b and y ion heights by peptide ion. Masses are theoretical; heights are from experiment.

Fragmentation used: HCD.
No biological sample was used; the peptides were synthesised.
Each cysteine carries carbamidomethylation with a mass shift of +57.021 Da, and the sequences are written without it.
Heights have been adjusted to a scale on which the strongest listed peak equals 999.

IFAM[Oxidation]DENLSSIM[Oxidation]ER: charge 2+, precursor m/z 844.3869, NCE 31
• m_z:175.119, I:802, ion:y1
• m_z:261.160, I:601, ion:b2
• m_z:304.162, I:40, ion:y2
• m_z:332.197, I:367, ion:b3
• m_z:451.197, I:132, ion:y3
• m_z:479.232, I:129, ion:b4
• m_z:564.281, I:367, ion:y4
• m_z:594.259, I:16, ion:b5
• m_z:605.274, I:10, ion:y10^2
• m_z:651.313, I:463, ion:y5
• m_z:678.792, I:31, ion:y11^2
• m_z:714.311, I:24, ion:y12^2
• m_z:723.302, I:192, ion:b6
• m_z:738.345, I:999, ion:y6
• m_z:787.845, I:66, ion:y13^2
• m_z:837.345, I:105, ion:b7
• m_z:851.429, I:263, ion:y7
• m_z:965.472, I:498, ion:y8
• m_z:1037.461, I:103, ion:b9
• m_z:1094.515, I:184, ion:y9
• m_z:1124.493, I:34, ion:b10
• m_z:1209.542, I:373, ion:y10
• m_z:1356.577, I:12, ion:y11
• m_z:1427.614, I:185, ion:y12

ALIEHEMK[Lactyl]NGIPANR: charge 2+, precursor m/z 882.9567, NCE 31
• m_z:175.119, I:679, ion:y1
• m_z:185.128, I:272, ion:b2
• m_z:289.162, I:74, ion:y2
• m_z:298.213, I:53, ion:b3
• m_z:360.199, I:45, ion:y3
• m_z:427.255, I:139, ion:b4
• m_z:457.252, I:999, ion:y4
• m_z:564.314, I:76, ion:b5
• m_z:627.357, I:234, ion:y6
• m_z:654.834, I:80, ion:b11^2
• m_z:669.833, I:185, ion:y11^2
• m_z:693.357, I:173, ion:b6
• m_z:734.354, I:56, ion:y12^2
• m_z:741.400, I:134, ion:y7
• m_z:824.397, I:167, ion:b7
• m_z:1072.557, I:264, ion:y9
• m_z:1201.599, I:251, ion:y10
• m_z:1308.662, I:178, ion:b11
• m_z:1338.658, I:11, ion:y11

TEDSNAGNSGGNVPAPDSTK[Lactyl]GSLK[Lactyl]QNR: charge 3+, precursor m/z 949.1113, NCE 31
• m_z:175.119, I:357, ion:y1
• m_z:231.098, I:68, ion:b2
• m_z:289.162, I:216, ion:y2
• m_z:346.124, I:32, ion:b3
• m_z:365.714, I:6, ion:y5^2
• m_z:409.230, I:8, ion:y6^2
• m_z:417.220, I:284, ion:y3
• m_z:437.741, I:6, ion:y7^2
• m_z:537.799, I:41, ion:y8^2
• m_z:547.199, I:8, ion:b5
• m_z:617.337, I:183, ion:y4
• m_z:618.237, I:59, ion:b6
• m_z:631.839, I:60, ion:y10^2
• m_z:675.258, I:27, ion:b7
• m_z:689.352, I:15, ion:y11^2
• m_z:730.421, I:103, ion:y5
• m_z:737.878, I:999, ion:y12^2
• m_z:773.397, I:136, ion:y13^2
• m_z:789.301, I:60, ion:b8
• m_z:817.453, I:200, ion:y6
• m_z:821.923, I:550, ion:y14^2
• m_z:871.458, I:54, ion:y15^2
• m_z:874.474, I:811, ion:y7
• m_z:876.333, I:16, ion:b9
• m_z:928.479, I:33, ion:y16^2
• m_z:933.354, I:37, ion:b10
• m_z:990.376, I:16, ion:b11
• m_z:1029.016, I:11, ion:y19^2
• m_z:1074.590, I:241, ion:y8
• m_z:1104.419, I:93, ion:b12
• m_z:1175.638, I:119, ion:y9
• m_z:1203.487, I:91, ion:b13
• m_z:1262.670, I:143, ion:y10
• m_z:1377.697, I:38, ion:y11
• m_z:1474.750, I:308, ion:y12
• m_z:1545.787, I:24, ion:y13
• m_z:1642.839, I:113, ion:y14

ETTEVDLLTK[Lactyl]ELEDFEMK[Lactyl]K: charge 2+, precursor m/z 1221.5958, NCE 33
• m_z:147.113, I:274, ion:y1
• m_z:231.098, I:687, ion:b2
• m_z:347.229, I:999, ion:y2
• m_z:478.269, I:537, ion:y3
• m_z:607.312, I:302, ion:y4
• m_z:675.283, I:261, ion:b6
• m_z:754.380, I:735, ion:y5
• m_z:869.407, I:483, ion:y6
• m_z:998.450, I:358, ion:y7
• m_z:1111.534, I:271, ion:y8
• m_z:1240.577, I:458, ion:y9
• m_z:1440.693, I:437, ion:y10
• m_z:1541.740, I:588, ion:y11
• m_z:1654.824, I:414, ion:y12

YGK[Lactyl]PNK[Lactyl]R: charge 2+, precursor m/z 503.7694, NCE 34
• m_z:175.119, I:501, ion:y1
• m_z:293.669, I:53, ion:y4^2
• m_z:375.235, I:31, ion:y2
• m_z:393.727, I:58, ion:y5^2
• m_z:421.208, I:200, ion:b3
• m_z:489.278, I:53, ion:y3
• m_z:586.331, I:999, ion:y4
• m_z:786.447, I:68, ion:y5
• m_z:843.468, I:209, ion:y6

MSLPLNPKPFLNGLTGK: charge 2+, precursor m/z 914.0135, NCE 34
• m_z:147.113, I:26, ion:y1
• m_z:204.134, I:54, ion:y2
• m_z:305.182, I:100, ion:y3
• m_z:418.266, I:9, ion:y4
• m_z:473.771, I:17, ion:y9^2
• m_z:475.287, I:75, ion:y5
• m_z:542.301, I:24, ion:b5
• m_z:589.330, I:82, ion:y6
• m_z:643.367, I:15, ion:y12^2
• m_z:702.414, I:50, ion:y7
• m_z:849.483, I:29, ion:y8
• m_z:946.536, I:999, ion:y9

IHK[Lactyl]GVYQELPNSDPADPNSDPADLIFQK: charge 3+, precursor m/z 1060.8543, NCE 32
• m_z:138.089, I:9, ion:y2^2
• m_z:147.113, I:379, ion:y1
• m_z:251.150, I:177, ion:b2
• m_z:275.171, I:196, ion:y2
• m_z:304.182, I:133, ion:b5^2
• m_z:422.240, I:239, ion:y3
• m_z:451.266, I:252, ion:b3
• m_z:466.266, I:19, ion:y8^2
• m_z:508.288, I:71, ion:b4
• m_z:567.295, I:51, ion:y10^2
• m_z:570.806, I:33, ion:b9^2
• m_z:607.356, I:192, ion:b5
• m_z:648.408, I:142, ion:y5
• m_z:672.843, I:422, ion:y12^2
• m_z:730.357, I:40, ion:y13^2
• m_z:763.435, I:80, ion:y6
• m_z:770.420, I:197, ion:b6
• m_z:777.383, I:205, ion:b13^2
• m_z:814.402, I:756, ion:y15^2
• m_z:834.472, I:57, ion:y7
• m_z:861.428, I:129, ion:b15^2
• m_z:898.478, I:259, ion:b7
• m_z:915.431, I:84, ion:y17^2
• m_z:931.525, I:791, ion:y8
• m_z:1020.979, I:199, ion:y19^2
• m_z:1024.490, I:51, ion:b18^2
• m_z:1027.521, I:420, ion:b8
• m_z:1046.552, I:218, ion:y9
• m_z:1077.521, I:26, ion:y20^2
• m_z:1125.519, I:62, ion:b20^2
• m_z:1133.584, I:267, ion:y10
• m_z:1140.605, I:999, ion:b9
• m_z:1209.564, I:61, ion:b22^2
• m_z:1237.658, I:17, ion:b10
• m_z:1247.627, I:11, ion:y11
• m_z:1344.679, I:570, ion:y12
• m_z:1351.700, I:85, ion:b11
• m_z:1380.162, I:60, ion:b25^2
• m_z:1438.733, I:79, ion:b12
• m_z:1459.706, I:45, ion:y13
• m_z:1553.759, I:302, ion:b13
• m_z:1627.796, I:176, ion:y15
• m_z:1836.876, I:154, ion:b16

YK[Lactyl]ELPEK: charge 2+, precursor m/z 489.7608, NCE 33
• m_z:147.113, I:325, ion:y1
• m_z:276.155, I:81, ion:y2
• m_z:364.187, I:280, ion:b2
• m_z:373.208, I:999, ion:y3
• m_z:408.229, I:76, ion:y6^2
• m_z:486.292, I:217, ion:y4
• m_z:493.229, I:339, ion:b3
• m_z:606.313, I:97, ion:b4
• m_z:615.335, I:373, ion:y5
• m_z:815.451, I:396, ion:y6
• m_z:832.409, I:11, ion:b6

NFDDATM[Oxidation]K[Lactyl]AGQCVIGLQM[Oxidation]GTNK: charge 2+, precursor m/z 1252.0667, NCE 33
• m_z:147.113, I:86, ion:y1
• m_z:261.156, I:264, ion:y2
• m_z:262.119, I:149, ion:b2
• m_z:362.203, I:83, ion:y3
• m_z:377.146, I:66, ion:b3
• m_z:419.225, I:425, ion:y4
• m_z:492.173, I:72, ion:b4
• m_z:563.210, I:129, ion:b5
• m_z:566.260, I:439, ion:y5
• m_z:664.257, I:98, ion:b6
• m_z:682.837, I:115, ion:y12^2
• m_z:694.319, I:287, ion:y6
• m_z:807.403, I:241, ion:y7
• m_z:811.293, I:67, ion:b7
• m_z:864.424, I:999, ion:y8
• m_z:977.508, I:502, ion:y9
• m_z:1076.577, I:170, ion:y10
• m_z:1082.446, I:79, ion:b9
• m_z:1421.688, I:101, ion:y13

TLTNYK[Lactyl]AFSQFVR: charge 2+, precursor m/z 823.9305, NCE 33
• m_z:175.119, I:297, ion:y1
• m_z:215.139, I:380, ion:b2
• m_z:274.187, I:76, ion:y2
• m_z:316.187, I:65, ion:b3
• m_z:421.256, I:117, ion:y3
• m_z:430.230, I:40, ion:b4
• m_z:527.788, I:16, ion:y8^2
• m_z:549.314, I:87, ion:y4
• m_z:593.293, I:52, ion:b5
• m_z:609.319, I:33, ion:y9^2
• m_z:636.346, I:283, ion:y5
• m_z:783.415, I:488, ion:y6
• m_z:793.409, I:18, ion:b6
• m_z:854.452, I:999, ion:y7
• m_z:864.446, I:36, ion:b7
• m_z:1054.568, I:739, ion:y8
• m_z:1217.631, I:404, ion:y9
• m_z:1331.674, I:258, ion:y10
• m_z:1432.722, I:267, ion:y11

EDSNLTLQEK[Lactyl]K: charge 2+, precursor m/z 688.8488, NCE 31
• m_z:147.113, I:185, ion:y1
• m_z:245.077, I:207, ion:b2
• m_z:332.109, I:43, ion:b3
• m_z:347.229, I:367, ion:y2
• m_z:409.735, I:15, ion:y6^2
• m_z:446.152, I:88, ion:b4
• m_z:466.277, I:11, ion:y7^2
• m_z:476.271, I:314, ion:y3
• m_z:523.298, I:3, ion:y8^2
• m_z:559.236, I:59, ion:b5
• m_z:604.330, I:340, ion:y4
• m_z:660.284, I:35, ion:b6
• m_z:717.414, I:445, ion:y5
• m_z:773.368, I:7, ion:b7
• m_z:818.462, I:999, ion:y6
• m_z:931.546, I:281, ion:y7
• m_z:1030.469, I:4, ion:b9
• m_z:1045.589, I:72, ion:y8
• m_z:1132.621, I:70, ion:y9
• m_z:1247.648, I:10, ion:y10